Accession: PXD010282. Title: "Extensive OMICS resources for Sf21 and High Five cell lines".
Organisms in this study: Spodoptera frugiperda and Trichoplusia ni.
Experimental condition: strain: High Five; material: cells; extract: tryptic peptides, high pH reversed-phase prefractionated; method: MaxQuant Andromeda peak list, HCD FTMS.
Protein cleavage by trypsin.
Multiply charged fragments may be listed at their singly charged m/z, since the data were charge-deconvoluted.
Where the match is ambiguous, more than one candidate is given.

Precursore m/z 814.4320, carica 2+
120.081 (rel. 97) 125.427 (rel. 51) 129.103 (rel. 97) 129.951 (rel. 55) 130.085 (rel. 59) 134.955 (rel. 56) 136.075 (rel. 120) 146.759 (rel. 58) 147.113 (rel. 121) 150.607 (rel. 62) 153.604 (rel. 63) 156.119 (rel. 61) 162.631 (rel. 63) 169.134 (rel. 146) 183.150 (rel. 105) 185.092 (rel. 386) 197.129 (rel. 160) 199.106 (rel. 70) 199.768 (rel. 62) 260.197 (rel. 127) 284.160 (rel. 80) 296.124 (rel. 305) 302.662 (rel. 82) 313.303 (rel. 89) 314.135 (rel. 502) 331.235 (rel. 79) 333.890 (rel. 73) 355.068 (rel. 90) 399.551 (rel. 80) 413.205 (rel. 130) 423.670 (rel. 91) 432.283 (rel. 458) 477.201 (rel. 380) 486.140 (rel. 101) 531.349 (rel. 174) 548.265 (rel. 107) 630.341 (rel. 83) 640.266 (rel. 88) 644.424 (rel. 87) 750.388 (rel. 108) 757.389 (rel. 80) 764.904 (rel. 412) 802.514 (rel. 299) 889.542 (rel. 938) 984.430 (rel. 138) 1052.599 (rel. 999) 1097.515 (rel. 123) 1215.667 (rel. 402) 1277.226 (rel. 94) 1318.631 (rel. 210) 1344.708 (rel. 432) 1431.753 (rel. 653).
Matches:
- VPSEYYSSALVTALK [0.99]
Modifications: none | Monoisotopic mass: 1626.8505 Da | Mass error: -0.6 ppm | Backbone bonds with an ion: 13 of 14 | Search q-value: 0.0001 | Source protein: Ubiquitin-protein ligase E3A (LOC113507639, A0A7E5WZL9) | Position in protein: 280-294 | Precursor neutral mass: 1626.849 Da
Fragment matches: 129.103 y1-H2O, 130.085 y1-NH3, 136.075 Y immonium, 147.113 y1, 169.134 a2, 185.092 int(PS), 197.129 b2, 260.197 y2, 284.160 b3, 296.124 int(PSE-H2O), 314.135 int(PSE), 331.235 y3, 413.205 b4, 432.283 y4, 477.201 int(PSEY), 531.349 y5, 640.266 int(PSEYY), 644.424 y6, 764.904 y14(2+), 802.514 y8, 889.542 y9, 984.430 b9, 1052.599 y10, 1097.515 b10, 1215.667 y11, 1344.708 y12, 1431.753 y13